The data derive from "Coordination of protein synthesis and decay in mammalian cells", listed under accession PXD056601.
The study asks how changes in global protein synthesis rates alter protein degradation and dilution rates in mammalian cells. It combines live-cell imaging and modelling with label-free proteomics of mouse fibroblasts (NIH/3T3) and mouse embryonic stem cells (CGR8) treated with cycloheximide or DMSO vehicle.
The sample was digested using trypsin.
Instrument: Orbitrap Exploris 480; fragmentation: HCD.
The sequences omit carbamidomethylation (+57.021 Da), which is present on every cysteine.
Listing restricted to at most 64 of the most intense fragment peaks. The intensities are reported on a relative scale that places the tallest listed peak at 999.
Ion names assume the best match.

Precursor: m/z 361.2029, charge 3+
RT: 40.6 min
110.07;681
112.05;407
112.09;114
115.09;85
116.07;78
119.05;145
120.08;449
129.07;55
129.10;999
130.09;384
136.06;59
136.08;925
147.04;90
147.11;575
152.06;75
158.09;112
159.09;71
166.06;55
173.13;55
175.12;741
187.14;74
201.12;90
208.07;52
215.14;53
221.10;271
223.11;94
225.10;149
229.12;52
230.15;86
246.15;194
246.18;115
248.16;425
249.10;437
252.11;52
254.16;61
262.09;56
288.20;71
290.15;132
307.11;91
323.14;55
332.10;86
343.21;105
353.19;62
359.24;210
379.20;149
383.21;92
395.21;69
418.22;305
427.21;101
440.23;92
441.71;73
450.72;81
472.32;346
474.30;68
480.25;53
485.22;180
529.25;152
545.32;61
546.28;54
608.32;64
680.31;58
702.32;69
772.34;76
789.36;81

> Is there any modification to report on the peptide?
No reportable modification.

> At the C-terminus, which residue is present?
Lysine [K].

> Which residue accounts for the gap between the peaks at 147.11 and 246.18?
Delta = 99.07; match: valine (V) (residue mass 99.07).

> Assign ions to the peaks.
147.11 -> y1 +K | 246.18 -> y2 +V | 474.30 -> y4 +DI | 225.10 -> b2 +SH | 353.19 -> b3 +K | 440.23 -> b4 +S | 608.32 -> b6 +PA | 129.10 -> y1-18 | 130.09 -> y1-17 | 110.07 -> imm(H)

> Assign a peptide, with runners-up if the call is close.
SHKSPADIVK
Estimated confidence: very strong, 99%

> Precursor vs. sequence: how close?
The computed m/z is 361.2049; the error is therefore -5.4 ppm.

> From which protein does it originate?
Calcium-binding protein 39 (Cab39, Q06138), residues 8 to 17.

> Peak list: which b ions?
b2, b3, b4 and b6.